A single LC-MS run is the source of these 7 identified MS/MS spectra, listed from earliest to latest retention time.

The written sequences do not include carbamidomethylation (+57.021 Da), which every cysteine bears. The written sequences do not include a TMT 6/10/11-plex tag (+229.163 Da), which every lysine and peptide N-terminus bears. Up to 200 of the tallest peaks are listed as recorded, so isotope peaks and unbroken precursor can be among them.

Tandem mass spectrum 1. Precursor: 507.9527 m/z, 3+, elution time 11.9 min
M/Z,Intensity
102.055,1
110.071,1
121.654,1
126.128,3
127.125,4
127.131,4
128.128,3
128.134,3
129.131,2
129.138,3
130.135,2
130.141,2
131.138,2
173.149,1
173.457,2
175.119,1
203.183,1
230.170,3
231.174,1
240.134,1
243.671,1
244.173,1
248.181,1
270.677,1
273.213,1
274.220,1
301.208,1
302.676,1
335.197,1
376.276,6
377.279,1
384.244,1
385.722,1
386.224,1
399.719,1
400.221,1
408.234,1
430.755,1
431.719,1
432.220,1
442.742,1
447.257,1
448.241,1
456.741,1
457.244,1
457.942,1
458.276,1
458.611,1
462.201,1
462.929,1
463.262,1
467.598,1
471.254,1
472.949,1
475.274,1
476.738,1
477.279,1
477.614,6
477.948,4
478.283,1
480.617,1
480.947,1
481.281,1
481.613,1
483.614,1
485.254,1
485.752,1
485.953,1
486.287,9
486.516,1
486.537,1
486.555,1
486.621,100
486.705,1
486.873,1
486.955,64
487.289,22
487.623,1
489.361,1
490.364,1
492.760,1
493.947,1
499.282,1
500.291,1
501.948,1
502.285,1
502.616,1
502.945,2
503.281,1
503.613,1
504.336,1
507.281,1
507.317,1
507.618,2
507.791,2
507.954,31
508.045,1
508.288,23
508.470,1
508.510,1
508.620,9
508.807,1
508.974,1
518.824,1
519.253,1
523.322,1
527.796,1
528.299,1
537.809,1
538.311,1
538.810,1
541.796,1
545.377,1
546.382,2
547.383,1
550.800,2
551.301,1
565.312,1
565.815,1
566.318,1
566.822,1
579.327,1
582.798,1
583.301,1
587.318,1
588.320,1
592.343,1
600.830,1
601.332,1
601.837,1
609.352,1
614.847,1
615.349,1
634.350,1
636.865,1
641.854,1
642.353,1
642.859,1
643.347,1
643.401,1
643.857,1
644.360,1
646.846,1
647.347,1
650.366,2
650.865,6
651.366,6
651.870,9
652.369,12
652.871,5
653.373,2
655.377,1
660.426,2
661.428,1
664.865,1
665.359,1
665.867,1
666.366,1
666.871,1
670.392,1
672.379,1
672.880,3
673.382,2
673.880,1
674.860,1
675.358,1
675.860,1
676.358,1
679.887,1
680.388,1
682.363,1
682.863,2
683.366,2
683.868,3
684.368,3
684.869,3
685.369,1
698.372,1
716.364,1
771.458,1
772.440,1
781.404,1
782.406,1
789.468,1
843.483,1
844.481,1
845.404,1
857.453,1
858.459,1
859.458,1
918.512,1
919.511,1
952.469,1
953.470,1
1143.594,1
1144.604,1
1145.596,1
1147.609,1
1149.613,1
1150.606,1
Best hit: AM(+15.99)REENGLK
Confidence: 90%
Protein's organism: Homo sapiens | Order not fixed by the main ion series: none
Ion assignments: imm. E (102.06); tag reporter (126.13); tag reporter (127.13); tag reporter (127.13); tag reporter (128.13); tag reporter (128.13); tag reporter (129.13); tag reporter (129.14); tag reporter (130.14); tag reporter (130.14); tag reporter (131.14); whole tag (230.17); whole tag iso1 (231.17); a1 (273.21); b1 (301.21); b3²⁺ (302.68); y1 (376.28); y1 iso1 (377.28); b2-CH4SO (384.24); b5²⁺ (431.72); b5²⁺ iso1 (432.22); b2 (448.24); precursor-CH4SO³⁺ (486.62); precursor-CH4SO³⁺ iso1 (486.96); precursor-CH4SO³⁺ iso2 (487.29); precursor-CH4SO³⁺ iso3 (487.62); y2 (489.36); y2 iso1 (490.36); precursor-H2O³⁺ (501.95); precursor-H2O³⁺ iso1 (502.29); precursor-H2O³⁺ iso2 (502.62); precursor³⁺ (507.95); precursor³⁺ iso1 (508.29); precursor³⁺ iso2 (508.62); y7²⁺ (537.81); y7²⁺ iso1 (538.31); y7²⁺ iso2 (538.81); y3 (546.38); y3 iso1 (547.38); b3-NH3 (587.32); b3-NH3 iso1 (588.32); y4-NH3 (643.40); y4 (660.43); y4 iso1 (661.43); b4-NH3 (716.36); y5-H2O (771.46); y5-NH3 (772.44); y5 (789.47); b5-NH3 (845.40); y6 (918.51); y6 iso1 (919.51)

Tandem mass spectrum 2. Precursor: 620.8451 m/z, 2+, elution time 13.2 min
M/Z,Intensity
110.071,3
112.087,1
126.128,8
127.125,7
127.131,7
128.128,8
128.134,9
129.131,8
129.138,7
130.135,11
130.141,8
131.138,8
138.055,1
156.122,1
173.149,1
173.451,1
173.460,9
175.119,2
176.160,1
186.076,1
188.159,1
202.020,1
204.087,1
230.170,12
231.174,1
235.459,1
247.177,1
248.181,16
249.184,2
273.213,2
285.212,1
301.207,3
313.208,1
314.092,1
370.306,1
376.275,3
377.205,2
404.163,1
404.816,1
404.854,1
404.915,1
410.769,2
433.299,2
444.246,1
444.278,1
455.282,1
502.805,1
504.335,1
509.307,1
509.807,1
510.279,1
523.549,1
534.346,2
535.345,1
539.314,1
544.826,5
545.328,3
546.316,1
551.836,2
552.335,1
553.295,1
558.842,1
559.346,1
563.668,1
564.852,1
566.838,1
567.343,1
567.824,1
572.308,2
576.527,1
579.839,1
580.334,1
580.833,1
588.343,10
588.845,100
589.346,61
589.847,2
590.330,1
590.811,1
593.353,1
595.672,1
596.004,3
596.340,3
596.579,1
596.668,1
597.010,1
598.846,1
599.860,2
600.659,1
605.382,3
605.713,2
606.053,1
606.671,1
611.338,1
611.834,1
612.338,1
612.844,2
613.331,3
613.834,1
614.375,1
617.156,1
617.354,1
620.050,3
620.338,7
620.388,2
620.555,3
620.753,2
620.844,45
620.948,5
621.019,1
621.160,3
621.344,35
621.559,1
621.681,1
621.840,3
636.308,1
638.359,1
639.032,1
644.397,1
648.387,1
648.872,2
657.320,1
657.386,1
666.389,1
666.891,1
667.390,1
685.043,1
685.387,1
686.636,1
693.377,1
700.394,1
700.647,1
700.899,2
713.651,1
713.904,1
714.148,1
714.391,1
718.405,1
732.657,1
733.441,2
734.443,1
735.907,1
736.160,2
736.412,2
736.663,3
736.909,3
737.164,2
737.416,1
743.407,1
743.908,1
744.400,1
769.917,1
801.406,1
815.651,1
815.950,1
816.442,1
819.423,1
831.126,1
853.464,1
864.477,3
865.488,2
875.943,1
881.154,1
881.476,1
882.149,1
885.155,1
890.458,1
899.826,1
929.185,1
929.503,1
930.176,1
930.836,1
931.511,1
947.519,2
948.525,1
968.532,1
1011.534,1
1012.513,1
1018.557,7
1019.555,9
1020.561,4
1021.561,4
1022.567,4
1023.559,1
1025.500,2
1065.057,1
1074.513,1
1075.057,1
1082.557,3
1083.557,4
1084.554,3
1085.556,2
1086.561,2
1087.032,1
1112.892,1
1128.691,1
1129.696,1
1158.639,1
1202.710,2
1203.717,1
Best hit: M(+15.99)MQATGK
Confidence: 90%
Protein's organism: Homo sapiens | Order not fixed by the main ion series: none
Ion assignments: tag reporter (126.13); tag reporter (127.13); tag reporter (127.13); tag reporter (128.13); tag reporter (128.13); tag reporter (129.13); tag reporter (129.14); tag reporter (130.14); tag reporter (130.14); tag reporter (131.14); whole tag (230.17); whole tag iso1 (231.17); y1 (376.28); b1 (377.21); y2 (433.30); b2-CH4SO (444.25); y3 (534.35); y3 iso1 (535.35); b3-CH4SO (572.31); precursor-CH4SO²⁺ (588.85); precursor-CH4SO²⁺ iso1 (589.35); precursor-CH4SO²⁺ iso2 (589.85); y4 (605.38); precursor-H2O²⁺ (611.83); precursor-NH3²⁺ (612.34); precursor²⁺ (620.84); b3 (636.31); y5 (733.44); y5 iso1 (734.44); y6 (864.48); y6 iso1 (865.49)

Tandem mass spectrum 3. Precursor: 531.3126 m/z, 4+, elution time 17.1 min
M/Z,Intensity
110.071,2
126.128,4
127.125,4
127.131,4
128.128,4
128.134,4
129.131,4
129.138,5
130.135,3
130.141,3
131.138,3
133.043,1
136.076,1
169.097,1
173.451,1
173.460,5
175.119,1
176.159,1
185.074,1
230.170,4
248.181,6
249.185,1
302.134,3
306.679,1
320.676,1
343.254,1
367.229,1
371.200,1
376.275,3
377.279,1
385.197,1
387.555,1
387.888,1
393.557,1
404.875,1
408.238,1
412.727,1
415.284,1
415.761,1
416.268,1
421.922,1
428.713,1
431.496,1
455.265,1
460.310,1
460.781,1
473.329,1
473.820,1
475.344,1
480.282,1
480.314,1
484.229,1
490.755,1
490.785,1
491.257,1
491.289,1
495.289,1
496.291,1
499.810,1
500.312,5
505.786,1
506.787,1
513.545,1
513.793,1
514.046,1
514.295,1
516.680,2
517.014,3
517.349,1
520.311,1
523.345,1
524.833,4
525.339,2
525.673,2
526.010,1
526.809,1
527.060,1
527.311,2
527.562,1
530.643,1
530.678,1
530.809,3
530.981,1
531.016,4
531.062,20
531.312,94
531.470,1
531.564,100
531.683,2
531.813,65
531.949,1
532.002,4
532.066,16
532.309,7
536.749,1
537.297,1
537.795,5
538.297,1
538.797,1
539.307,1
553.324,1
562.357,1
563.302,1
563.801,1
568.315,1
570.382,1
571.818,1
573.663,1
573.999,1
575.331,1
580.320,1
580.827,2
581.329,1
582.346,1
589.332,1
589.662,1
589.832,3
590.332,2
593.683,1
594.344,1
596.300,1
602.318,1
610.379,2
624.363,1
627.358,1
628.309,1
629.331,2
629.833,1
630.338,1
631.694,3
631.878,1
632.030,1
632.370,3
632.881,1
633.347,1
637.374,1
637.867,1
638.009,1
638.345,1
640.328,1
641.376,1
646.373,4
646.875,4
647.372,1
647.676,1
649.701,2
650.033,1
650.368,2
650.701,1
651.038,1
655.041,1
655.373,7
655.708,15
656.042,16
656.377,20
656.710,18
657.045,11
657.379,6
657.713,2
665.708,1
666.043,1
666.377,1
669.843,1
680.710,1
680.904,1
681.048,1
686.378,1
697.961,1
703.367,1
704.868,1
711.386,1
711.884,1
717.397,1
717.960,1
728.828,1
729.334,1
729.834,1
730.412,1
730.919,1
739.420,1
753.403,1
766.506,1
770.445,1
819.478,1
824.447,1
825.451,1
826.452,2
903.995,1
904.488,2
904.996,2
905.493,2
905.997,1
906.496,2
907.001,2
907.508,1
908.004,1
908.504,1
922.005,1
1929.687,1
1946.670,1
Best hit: NKEEDEKWK
Confidence: 99%
Protein's organism: Homo sapiens | Order not fixed by the main ion series: none
Ion assignments: tag reporter (126.13); tag reporter (127.13); tag reporter (127.13); tag reporter (128.13); tag reporter (128.13); tag reporter (129.13); tag reporter (129.14); tag reporter (130.14); tag reporter (130.14); tag reporter (131.14); whole tag (230.17); y1 (376.28); y1 iso1 (377.28); b3²⁺ (415.76); y3²⁺ (460.31); b4²⁺ (480.28); y4²⁺ (524.83); y4²⁺ iso1 (525.34); precursor-H2O⁴⁺ (526.81); precursor-NH3⁴⁺ (527.06); precursor-NH3⁴⁺ iso1 (527.31); precursor-NH3⁴⁺ iso2 (527.56); precursor⁴⁺ (531.31); precursor⁴⁺ iso1 (531.56); precursor⁴⁺ iso2 (531.81); precursor⁴⁺ iso3 (532.07); b5²⁺ (537.80); b5²⁺ iso1 (538.30); b5²⁺ iso2 (538.80); y2 (562.36); y5²⁺ (582.35); y8³⁺ (593.68); b6²⁺ (602.32); y6-H2O²⁺ (637.87); y7²⁺ (711.39); y7²⁺ iso1 (711.88)

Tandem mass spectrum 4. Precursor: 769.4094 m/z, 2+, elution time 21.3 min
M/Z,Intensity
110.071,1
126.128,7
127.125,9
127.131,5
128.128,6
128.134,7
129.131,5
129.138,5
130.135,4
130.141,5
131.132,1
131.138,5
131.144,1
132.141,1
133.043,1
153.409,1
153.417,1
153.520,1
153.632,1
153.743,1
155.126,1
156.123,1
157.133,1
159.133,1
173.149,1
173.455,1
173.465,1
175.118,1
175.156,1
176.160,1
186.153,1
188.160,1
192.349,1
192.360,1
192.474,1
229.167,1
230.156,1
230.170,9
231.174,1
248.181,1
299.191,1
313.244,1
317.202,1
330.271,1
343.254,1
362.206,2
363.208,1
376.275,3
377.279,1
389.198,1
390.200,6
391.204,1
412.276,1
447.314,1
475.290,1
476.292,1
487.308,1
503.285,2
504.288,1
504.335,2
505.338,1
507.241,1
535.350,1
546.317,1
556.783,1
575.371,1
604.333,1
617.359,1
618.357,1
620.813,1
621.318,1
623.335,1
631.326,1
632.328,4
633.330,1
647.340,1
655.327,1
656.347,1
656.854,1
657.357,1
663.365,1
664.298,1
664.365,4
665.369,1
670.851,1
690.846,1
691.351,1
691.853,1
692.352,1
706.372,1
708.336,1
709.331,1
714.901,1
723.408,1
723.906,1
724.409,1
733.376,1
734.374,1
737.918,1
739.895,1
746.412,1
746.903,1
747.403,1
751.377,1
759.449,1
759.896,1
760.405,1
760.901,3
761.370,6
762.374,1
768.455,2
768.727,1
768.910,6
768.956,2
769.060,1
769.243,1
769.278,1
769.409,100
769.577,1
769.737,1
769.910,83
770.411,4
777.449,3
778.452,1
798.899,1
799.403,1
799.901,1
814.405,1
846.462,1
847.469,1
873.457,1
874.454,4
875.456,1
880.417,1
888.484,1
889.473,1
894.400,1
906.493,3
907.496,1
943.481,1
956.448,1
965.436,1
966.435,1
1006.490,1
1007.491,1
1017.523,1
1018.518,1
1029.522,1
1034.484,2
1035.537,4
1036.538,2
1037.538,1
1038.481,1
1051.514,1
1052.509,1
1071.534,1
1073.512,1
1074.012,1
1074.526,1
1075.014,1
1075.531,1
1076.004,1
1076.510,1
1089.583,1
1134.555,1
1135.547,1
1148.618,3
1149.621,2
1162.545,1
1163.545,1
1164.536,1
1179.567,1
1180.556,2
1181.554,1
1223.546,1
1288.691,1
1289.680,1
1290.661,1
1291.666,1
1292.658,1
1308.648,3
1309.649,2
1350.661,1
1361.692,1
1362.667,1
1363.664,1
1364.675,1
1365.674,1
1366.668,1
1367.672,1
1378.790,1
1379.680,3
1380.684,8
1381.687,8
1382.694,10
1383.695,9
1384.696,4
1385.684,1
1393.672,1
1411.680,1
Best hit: CIEELCQK
Confidence: 99%
Protein's organism: Homo sapiens | Order not fixed by the main ion series: none
Ion assignments: tag reporter (126.13); tag reporter (127.13); tag reporter (127.13); tag reporter (128.13); tag reporter (128.13); tag reporter (129.13); tag reporter (129.14); tag reporter (130.14); tag reporter (130.14); tag reporter (131.13); tag reporter (131.14); tag reporter (131.14); tag reporter iso1 (132.14); imm. C(cam) (133.04); whole tag (230.17); whole tag iso1 (231.17); a1 (362.21); a1 iso1 (363.21); y1 (376.28); y1 iso1 (377.28); b1 (390.20); b1 iso1 (391.20); a2 (475.29); a2 iso1 (476.29); y2-NH3 (487.31); b2 (503.29); b2 iso1 (504.29); y2 (504.34); y2 iso1 (505.34); a3 (604.33); b3 (632.33); b3 iso1 (633.33); y3-NH3 (647.34); y3 (664.37); y3 iso1 (665.37); a4 (733.38); a4 iso1 (734.37); precursor-H2O²⁺ (760.41); precursor-NH3²⁺ (760.90); b4 (761.37); b4 iso1 (762.37); precursor²⁺ (769.41); precursor²⁺ iso1 (769.91); precursor²⁺ iso2 (770.41); y4 (777.45); y4 iso1 (778.45); a5 (846.46); a5 iso1 (847.47); b5 (874.45); b5 iso1 (875.46); y5-H2O (888.48); y5-NH3 (889.47); y5 (906.49); y5 iso1 (907.50); a6 (1006.49); a6 iso1 (1007.49); y6-H2O (1017.52); y6-H2O iso1 (1018.52); b6 (1034.48); y6 (1035.54); y6 iso1 (1036.54); y6 iso2 (1037.54); a7 (1134.56); y7 (1148.62); y7 iso1 (1149.62); b7 (1162.55); b7 iso1 (1163.55)

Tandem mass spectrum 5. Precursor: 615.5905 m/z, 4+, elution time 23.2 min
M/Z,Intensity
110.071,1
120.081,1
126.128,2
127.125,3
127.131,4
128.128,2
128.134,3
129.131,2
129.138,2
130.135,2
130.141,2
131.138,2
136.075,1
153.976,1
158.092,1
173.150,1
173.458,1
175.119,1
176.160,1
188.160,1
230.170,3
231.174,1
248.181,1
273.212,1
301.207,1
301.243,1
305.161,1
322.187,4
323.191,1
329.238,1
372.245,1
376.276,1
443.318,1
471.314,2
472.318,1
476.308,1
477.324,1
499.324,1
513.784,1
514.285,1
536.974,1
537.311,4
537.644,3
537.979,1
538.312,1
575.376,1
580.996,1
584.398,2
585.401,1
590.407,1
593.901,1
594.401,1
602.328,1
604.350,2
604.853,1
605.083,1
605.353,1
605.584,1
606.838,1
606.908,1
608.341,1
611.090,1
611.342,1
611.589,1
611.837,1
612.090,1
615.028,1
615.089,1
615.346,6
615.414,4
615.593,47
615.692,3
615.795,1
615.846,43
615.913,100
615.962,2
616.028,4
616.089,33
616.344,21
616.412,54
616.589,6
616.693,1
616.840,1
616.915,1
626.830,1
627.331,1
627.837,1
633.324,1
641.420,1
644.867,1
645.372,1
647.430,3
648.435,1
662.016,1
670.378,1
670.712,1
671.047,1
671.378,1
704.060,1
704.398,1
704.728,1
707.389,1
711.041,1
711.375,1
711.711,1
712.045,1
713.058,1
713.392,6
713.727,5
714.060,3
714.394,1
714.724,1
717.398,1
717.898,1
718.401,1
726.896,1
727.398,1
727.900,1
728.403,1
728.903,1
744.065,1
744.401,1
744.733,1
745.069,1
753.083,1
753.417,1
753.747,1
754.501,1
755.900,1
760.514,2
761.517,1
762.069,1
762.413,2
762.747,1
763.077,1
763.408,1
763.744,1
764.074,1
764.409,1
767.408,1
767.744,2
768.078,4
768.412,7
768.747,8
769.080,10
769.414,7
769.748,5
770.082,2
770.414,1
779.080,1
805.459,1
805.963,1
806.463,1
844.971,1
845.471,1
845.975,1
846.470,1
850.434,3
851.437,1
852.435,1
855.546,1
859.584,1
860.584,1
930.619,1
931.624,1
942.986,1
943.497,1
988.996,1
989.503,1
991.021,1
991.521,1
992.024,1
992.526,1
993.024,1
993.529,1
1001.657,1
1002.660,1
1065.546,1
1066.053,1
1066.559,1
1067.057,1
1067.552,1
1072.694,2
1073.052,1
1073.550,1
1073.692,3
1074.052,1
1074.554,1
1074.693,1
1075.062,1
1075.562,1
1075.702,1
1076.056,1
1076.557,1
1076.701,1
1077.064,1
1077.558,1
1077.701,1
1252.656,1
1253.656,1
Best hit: VFVCDKPESMKEFR
Confidence: 99%
Protein's organism: Homo sapiens | Order not fixed by the main ion series: C4-D5, P7-E8, S9-K11
Ion assignments: imm. F (120.08); tag reporter (126.13); tag reporter (127.13); tag reporter (127.13); tag reporter (128.13); tag reporter (128.13); tag reporter (129.13); tag reporter (129.14); tag reporter (130.14); tag reporter (130.14); tag reporter (131.14); y1-NH3 (158.09); y1 (175.12); whole tag (230.17); whole tag iso1 (231.17); a1 (301.24); y2-NH3 (305.16); y2 (322.19); y2 iso1 (323.19); b1 (329.24); b2 (476.31); y6²⁺ (513.78); y6²⁺ iso1 (514.29); y9³⁺ (537.31); y9³⁺ iso1 (537.64); y9³⁺ iso2 (537.98); y9³⁺ iso3 (538.31); b3 (575.38); b6²⁺ (604.35); b6²⁺ iso1 (604.85); b6²⁺ iso2 (605.35); precursor-H2O⁴⁺ (611.09); precursor-H2O⁴⁺ iso1 (611.34); precursor-H2O⁴⁺ iso2 (611.59); precursor-H2O⁴⁺ iso3 (611.84); precursor⁴⁺ (615.59); precursor⁴⁺ iso1 (615.85); y8²⁺ (626.83); y8²⁺ iso1 (627.33); y8²⁺ iso2 (627.84); int(CDK) (633.32); y12³⁺ (662.02); b11³⁺ (670.38); b11³⁺ iso1 (670.71); b11³⁺ iso2 (671.05); b11³⁺ iso3 (671.38); y13³⁺ (711.04); y13³⁺ iso1 (711.38); y13³⁺ iso2 (711.71); y13³⁺ iso3 (712.05); b12³⁺ (713.39); b12³⁺ iso1 (713.73); b12³⁺ iso2 (714.06); b12³⁺ iso3 (714.39); b8²⁺ (717.40); b8²⁺ iso1 (717.90); b8²⁺ iso2 (718.40); b13³⁺ (762.41); b13³⁺ iso1 (762.75); b13³⁺ iso2 (763.08); b13³⁺ iso3 (763.41); y9²⁺ (805.46); y9²⁺ iso1 (805.96); y9²⁺ iso2 (806.46); b5 (850.43); b5 iso1 (851.44); b5 iso2 (852.44); y11²⁺ (942.99); y12²⁺ (992.53); y12²⁺ iso1 (993.02); y12²⁺ iso2 (993.53); y8 (1252.66); y8 iso1 (1253.66)

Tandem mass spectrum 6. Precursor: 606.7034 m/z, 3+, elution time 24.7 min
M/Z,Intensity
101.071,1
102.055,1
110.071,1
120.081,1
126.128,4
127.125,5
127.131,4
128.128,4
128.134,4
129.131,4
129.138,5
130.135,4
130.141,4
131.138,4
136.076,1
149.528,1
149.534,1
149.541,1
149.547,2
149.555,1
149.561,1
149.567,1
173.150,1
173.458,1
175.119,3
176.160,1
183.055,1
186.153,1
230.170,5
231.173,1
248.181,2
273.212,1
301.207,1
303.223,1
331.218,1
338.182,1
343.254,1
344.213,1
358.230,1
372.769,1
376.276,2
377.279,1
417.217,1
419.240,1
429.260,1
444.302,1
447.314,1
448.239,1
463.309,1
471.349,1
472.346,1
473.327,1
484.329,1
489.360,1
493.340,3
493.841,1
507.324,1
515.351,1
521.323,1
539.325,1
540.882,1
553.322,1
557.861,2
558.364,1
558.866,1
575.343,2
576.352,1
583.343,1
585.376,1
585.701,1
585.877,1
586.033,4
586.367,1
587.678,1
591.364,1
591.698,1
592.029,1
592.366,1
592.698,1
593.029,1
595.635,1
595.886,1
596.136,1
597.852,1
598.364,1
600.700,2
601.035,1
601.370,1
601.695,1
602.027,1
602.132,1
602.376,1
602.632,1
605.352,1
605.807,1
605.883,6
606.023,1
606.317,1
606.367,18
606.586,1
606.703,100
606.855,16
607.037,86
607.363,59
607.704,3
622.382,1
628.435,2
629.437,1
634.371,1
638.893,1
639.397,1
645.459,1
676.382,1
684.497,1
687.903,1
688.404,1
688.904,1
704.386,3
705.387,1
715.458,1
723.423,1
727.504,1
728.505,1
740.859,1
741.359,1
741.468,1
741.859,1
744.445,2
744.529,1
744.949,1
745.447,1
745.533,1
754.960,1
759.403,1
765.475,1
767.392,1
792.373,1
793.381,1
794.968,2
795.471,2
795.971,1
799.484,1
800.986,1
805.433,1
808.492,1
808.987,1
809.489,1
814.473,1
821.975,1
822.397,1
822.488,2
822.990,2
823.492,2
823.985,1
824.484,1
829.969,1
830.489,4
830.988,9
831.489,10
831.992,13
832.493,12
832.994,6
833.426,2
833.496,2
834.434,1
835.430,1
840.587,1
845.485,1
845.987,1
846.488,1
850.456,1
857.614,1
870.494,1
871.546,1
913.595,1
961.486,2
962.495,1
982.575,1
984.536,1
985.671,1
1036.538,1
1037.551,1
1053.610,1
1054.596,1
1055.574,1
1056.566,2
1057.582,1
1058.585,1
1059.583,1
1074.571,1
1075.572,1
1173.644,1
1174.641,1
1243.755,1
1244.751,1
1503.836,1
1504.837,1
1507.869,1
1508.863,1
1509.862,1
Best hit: TIMEEQLVLKR
Confidence: 99%
Protein's organism: Homo sapiens | Order not fixed by the main ion series: L9-K10
Ion assignments: imm. Q (101.07); imm. E (102.06); tag reporter (126.13); tag reporter (127.13); tag reporter (127.13); tag reporter (128.13); tag reporter (128.13); tag reporter (129.13); tag reporter (129.14); tag reporter (130.14); tag reporter (130.14); tag reporter (131.14); y1 (175.12); whole tag (230.17); whole tag iso1 (231.17); a1 (303.22); b1 (331.22); y4²⁺ (372.77); b2 (444.30); y6²⁺ (493.34); y6²⁺ iso1 (493.84); y2-NH3 (515.35); y7²⁺ (557.86); y7²⁺ iso1 (558.36); y7²⁺ iso2 (558.87); b3 (575.34); b3 iso1 (576.35); precursor-H2O³⁺ (600.70); precursor-H2O³⁺ iso1 (601.04); precursor-H2O³⁺ iso2 (601.37); precursor³⁺ (606.70); precursor³⁺ iso1 (607.04); y8²⁺ (622.38); y3-NH3 (628.44); y3-NH3 iso1 (629.44); y3 (645.46); y9²⁺ (687.90); y9²⁺ iso1 (688.40); y9²⁺ iso2 (688.90); b4 (704.39); b4 iso1 (705.39); y4-NH3 (727.50); y4-NH3 iso1 (728.51); y10²⁺ (744.45); y4 (744.53); y10²⁺ iso1 (744.95); y10²⁺ iso2 (745.45); y4 iso1 (745.53); a5 (805.43); b10²⁺ (822.49); b10²⁺ iso1 (822.99); b10²⁺ iso2 (823.49); b5 (833.43); b5 iso1 (834.43); b5 iso2 (835.43); y5-NH3 (840.59); y5 (857.61); b6 (961.49); b6 iso1 (962.50); y6 (985.67); b7-H2O (1056.57); b7 (1074.57); b7 iso1 (1075.57); b8 (1173.64); b8 iso1 (1174.64); y8 (1243.76); y8 iso1 (1244.75)

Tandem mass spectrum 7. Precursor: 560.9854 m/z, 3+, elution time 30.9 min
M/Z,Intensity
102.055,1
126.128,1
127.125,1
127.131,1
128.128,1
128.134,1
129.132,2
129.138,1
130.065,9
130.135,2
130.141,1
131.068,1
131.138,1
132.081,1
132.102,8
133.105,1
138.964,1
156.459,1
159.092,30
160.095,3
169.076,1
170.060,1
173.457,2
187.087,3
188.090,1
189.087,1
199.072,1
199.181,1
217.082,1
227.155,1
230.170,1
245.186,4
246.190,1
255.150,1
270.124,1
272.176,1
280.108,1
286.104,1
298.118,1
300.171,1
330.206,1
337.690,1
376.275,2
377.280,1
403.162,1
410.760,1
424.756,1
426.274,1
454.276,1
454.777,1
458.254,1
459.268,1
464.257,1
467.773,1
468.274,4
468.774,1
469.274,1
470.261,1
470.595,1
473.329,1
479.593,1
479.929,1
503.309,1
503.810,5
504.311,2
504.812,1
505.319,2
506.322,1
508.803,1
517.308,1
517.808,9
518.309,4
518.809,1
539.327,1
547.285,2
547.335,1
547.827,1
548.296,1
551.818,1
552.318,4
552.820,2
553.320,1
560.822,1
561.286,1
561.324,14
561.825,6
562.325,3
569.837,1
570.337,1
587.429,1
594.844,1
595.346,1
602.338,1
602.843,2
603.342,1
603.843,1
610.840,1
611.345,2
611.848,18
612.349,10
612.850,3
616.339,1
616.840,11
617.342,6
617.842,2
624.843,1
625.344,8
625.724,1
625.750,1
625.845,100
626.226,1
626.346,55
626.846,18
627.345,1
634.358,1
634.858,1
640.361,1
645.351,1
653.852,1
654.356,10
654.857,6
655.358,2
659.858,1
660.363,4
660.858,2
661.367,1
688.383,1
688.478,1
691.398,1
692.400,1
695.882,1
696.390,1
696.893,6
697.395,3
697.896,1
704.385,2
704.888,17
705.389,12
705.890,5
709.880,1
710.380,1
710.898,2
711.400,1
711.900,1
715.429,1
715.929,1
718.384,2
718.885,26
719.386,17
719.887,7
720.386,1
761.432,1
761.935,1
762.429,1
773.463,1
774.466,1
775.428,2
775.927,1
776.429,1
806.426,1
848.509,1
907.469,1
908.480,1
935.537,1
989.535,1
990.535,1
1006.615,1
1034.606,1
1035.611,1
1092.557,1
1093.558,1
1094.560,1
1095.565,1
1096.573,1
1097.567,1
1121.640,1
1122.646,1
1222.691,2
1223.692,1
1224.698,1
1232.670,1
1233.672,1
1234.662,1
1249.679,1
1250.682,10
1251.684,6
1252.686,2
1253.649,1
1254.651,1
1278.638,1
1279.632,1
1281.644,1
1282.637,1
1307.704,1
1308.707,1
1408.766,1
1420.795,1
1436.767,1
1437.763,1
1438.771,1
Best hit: KTCSVSEWII
Confidence: 99%
Protein's organism: Homo sapiens | Order not fixed by the main ion series: none
Ion assignments: imm. E (102.06); tag reporter (126.13); tag reporter (127.13); tag reporter (127.13); tag reporter (128.13); tag reporter (128.13); tag reporter (129.13); tag reporter (129.14); tag reporter (130.14); tag reporter (130.14); tag reporter (131.14); y1 (132.10); y1 iso1 (133.11); imm. W (159.09); imm. W iso1 (160.10); int(SE-CO) (189.09); int(SE-H2O) (199.07); int(SE) (217.08); whole tag (230.17); y2 (245.19); y2 iso1 (246.19); int(WI-CO) (272.18); int(WI) (300.17); int(SEW) (403.16); b3²⁺ (424.76); b4-H2O²⁺ (459.27); b4²⁺ (468.27); b4²⁺ iso1 (468.77); b4²⁺ iso2 (469.27); b5-H2O²⁺ (508.80); b5²⁺ (517.81); b5²⁺ iso1 (518.31); b5²⁺ iso2 (518.81); b6-H2O²⁺ (552.32); b6-H2O²⁺ iso1 (552.82); b6-H2O²⁺ iso2 (553.32); b1 (587.43); b7-H2O²⁺ (616.84); b7-H2O²⁺ iso1 (617.34); b7-H2O²⁺ iso2 (617.84); b7²⁺ (625.85); b7²⁺ iso1 (626.35); b7²⁺ iso2 (626.85); b7²⁺ iso3 (627.35); b2 (688.48); b8-H2O²⁺ (709.88); b8-H2O²⁺ iso1 (710.38); b8²⁺ (718.89); b8²⁺ iso1 (719.39); b8²⁺ iso2 (719.89); b8²⁺ iso3 (720.39); b9²⁺ (775.43); b9²⁺ iso1 (775.93); b9²⁺ iso2 (776.43); b3 (848.51); b4 (935.54); a5 (1006.62); b5 (1034.61); b5 iso1 (1035.61); b6 (1121.64); b6 iso1 (1122.65); a7 (1222.69); a7 iso1 (1223.69); a7 iso2 (1224.70); b7-H2O (1232.67); b7-H2O iso1 (1233.67); b7 (1250.68); b7 iso1 (1251.68); b7 iso2 (1252.69); a8 (1408.77); b8 (1436.77); b8 iso1 (1437.76); b8 iso2 (1438.77)

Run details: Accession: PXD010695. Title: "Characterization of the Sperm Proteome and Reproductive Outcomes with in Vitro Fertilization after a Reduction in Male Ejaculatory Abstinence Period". The sample was sourced from Homo sapiens. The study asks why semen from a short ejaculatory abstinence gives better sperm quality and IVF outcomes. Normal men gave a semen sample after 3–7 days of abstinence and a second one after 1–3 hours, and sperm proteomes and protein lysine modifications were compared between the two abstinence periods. Sperm proteins digested with trypsin; label-free LC-MS/MS proteomics and analysis of lysine modifications (trimethyl, butyryl, propionyl, malonyl). The sample: material: sperm from semen; clinical group: normal. Proteins were cut into peptides with trypsin. Setup: Orbitrap Fusion, HCD.